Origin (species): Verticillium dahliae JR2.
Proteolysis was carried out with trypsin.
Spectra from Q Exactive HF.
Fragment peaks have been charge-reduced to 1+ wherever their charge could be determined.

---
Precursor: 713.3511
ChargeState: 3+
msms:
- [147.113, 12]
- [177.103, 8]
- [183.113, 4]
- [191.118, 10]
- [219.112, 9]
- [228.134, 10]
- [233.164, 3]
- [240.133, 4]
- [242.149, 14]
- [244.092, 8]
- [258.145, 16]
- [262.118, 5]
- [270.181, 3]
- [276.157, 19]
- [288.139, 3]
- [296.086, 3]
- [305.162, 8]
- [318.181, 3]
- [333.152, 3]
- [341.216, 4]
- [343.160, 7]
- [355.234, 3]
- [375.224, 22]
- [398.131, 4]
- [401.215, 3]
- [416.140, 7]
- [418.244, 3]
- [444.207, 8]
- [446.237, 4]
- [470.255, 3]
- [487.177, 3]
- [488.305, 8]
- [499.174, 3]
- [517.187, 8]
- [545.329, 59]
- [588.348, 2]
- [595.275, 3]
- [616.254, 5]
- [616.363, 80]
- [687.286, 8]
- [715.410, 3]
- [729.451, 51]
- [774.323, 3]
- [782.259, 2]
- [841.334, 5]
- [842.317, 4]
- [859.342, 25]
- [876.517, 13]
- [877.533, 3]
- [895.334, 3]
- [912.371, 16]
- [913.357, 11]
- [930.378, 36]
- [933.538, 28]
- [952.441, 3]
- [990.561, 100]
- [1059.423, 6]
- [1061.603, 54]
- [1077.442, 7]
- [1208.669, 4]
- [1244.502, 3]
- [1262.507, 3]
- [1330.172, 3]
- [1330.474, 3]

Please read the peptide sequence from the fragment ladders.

The precursor's neutral mass is 2137.031 Da, given m/z 713.3511 and charge 3+.

y ions: C-terminus first, starting mass water plus a proton (19.018):
y1 147.113: +128.095 = K
y2 276.157: +129.044 = E
y3 375.224: +99.067 = V
y4 488.305: +113.081 = L/I
y5 545.329: +57.024 = G
y6 616.363: +71.034 = A
y7 729.451: +113.088 = L/I
y8 876.517: +147.066 = F
y9 933.538: +57.021 = G
y10 990.561: +57.023 = G
y11 1061.603: +71.042 = A
y12 1208.669: +147.066 = F
MH+ minus the last y ion: 929.37 = a stretch that the mass alone does not identify

b fragments, read from the N-terminus, starting with one proton (1.007):
b2 228.134: +227.127 = maybe A + R, or L/I + N, or Q + V; order not shown
b3 343.160: +115.026 = D
b4 444.207: +101.047 = T
b6 616.254: +172.047 = maybe D + G; order not shown
b7 687.286: +71.032 = A
b9 859.342: +172.056 = maybe D + G; order not shown
b10 930.378: +71.036 = A
b11 1077.442: +147.064 = F
b? 1262.507: +185.065 = maybe A + N, or G + Q; order not shown

What the steps support is [227.127 Da]DT[172.047 Da]A[172.056 Da]AFAGGFLAGLVEK; they leave the rest open. Mass does not tell L from I, so L stands for either.

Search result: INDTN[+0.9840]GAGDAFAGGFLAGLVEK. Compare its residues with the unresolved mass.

IN weighs 227.127, for the gap of 227.127.
N[+0.9840]G weighs 172.048, for the gap of 172.047.
GD weighs 172.048, for the gap of 172.056.
Whole peptide: calculated 2137.033 Da, measured 2137.031.

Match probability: 0.95
Ions assigned:
y1	147.113
internal AF-CO	191.118
internal AF	219.112
b2	228.134
internal LAG	242.149
internal N[+0.9840]GA	244.092
y2-H2O	258.145
internal GGF	262.118
internal GLV	270.181
y2	276.157
internal GFL	318.181
internal FAGG	333.152
internal AGLV	341.216
b3	343.160
internal LAGL	355.234
y3	375.224
b4	444.207
y4	488.305
y5	545.329
b6	616.254
y6	616.363
b7	687.286
y7	729.451
b9-H2O	841.334
b9-NH3	842.317
b9	859.342
y8	876.517
b10-H2O	912.371
b10-NH3	913.357
b10	930.378
y9	933.538
y10	990.561
b11-H2O	1059.423
y11	1061.603
b11	1077.442
y12	1208.669
b14-H2O	1244.502
b14	1262.507